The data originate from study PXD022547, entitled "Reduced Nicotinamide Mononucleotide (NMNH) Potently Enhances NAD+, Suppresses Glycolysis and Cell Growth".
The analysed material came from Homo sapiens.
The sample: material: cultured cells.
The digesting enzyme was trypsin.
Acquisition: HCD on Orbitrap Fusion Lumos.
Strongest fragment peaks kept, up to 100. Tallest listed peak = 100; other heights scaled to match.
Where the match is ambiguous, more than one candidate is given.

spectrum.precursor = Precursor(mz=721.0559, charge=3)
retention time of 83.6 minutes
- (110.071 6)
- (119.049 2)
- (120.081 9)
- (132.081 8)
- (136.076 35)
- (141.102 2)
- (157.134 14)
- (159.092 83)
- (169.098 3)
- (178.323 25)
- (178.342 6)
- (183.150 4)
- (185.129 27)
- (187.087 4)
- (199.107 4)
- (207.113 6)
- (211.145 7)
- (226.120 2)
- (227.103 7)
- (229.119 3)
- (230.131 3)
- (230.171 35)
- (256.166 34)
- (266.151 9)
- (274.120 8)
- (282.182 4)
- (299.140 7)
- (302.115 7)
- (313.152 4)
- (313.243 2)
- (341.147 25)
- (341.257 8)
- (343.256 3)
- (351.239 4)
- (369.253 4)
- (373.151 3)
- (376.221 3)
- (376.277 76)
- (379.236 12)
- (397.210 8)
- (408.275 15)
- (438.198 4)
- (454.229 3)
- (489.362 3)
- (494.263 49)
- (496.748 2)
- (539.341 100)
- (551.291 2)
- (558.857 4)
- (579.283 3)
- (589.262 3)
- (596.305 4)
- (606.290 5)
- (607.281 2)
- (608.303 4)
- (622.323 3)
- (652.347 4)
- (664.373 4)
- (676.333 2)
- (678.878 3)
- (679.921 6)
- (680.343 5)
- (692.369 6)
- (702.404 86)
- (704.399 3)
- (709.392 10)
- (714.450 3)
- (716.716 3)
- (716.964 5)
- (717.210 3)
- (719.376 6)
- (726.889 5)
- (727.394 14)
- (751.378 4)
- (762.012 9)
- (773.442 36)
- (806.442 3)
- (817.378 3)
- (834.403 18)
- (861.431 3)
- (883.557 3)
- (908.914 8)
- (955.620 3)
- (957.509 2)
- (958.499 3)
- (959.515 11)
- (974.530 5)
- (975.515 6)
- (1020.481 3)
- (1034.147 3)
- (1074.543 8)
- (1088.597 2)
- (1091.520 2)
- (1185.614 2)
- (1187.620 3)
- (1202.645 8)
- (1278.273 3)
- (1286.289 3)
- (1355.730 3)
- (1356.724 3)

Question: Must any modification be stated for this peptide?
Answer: Yes, list a TMT 6/10/11-plex tag on K17.

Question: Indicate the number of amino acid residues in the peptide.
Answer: Residue count: 17.

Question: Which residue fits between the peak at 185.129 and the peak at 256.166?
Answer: The residue mass of alanine (A) is 71.037, which matches the gap of 71.037.

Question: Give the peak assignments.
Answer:
376.277	y1 +K[TMT6plex]
539.341	y2 +Y
702.404	y3 +Y
773.442	y4 +A
959.515	y5 +W
1074.543	y6 +D
1187.620	y7 +I
1355.730	y9 +PA
726.889	y10 2+ +P
185.129	b2 +LA
256.166	b3 +A
369.253	b4 +L
709.392	b7 +PEN
806.442	b8 +P
974.530	b10 +PA
1202.645	b12 +ID
351.239	b4-H2O
692.369	b7-NH3
957.509	b10-NH3
1185.614	b12-NH3
157.134	a2
341.257	a4
141.102	int. PA-CO
169.098	int. PA
183.150	int. LP-CO
199.107	int. PE-CO
211.145	int. LP
227.103	int. PE
229.119	int. ID
266.151	int. PPA
274.120	int. DW-CO
282.182	int. ALP
302.115	int. DW
341.147	int. PEN
373.151	int. DWA
379.236	int. PPAI
397.210	int. PAID
438.198	int. PENP
454.229	int. LPEN
494.263	int. PPAID
606.290	int. PENPPA
680.343	int. PPAIDW
136.076	imm. Y
159.092	imm. W
230.171	intact tag
1356.724	y9 isotope

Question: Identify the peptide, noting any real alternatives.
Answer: LAALPENPPAIDWAYYK[TMT6plex]
How sure: 99%
Also possible: none found

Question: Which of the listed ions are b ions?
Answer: b2, b3, b4, b7, b8, b10 and b12.

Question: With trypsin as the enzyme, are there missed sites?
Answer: No.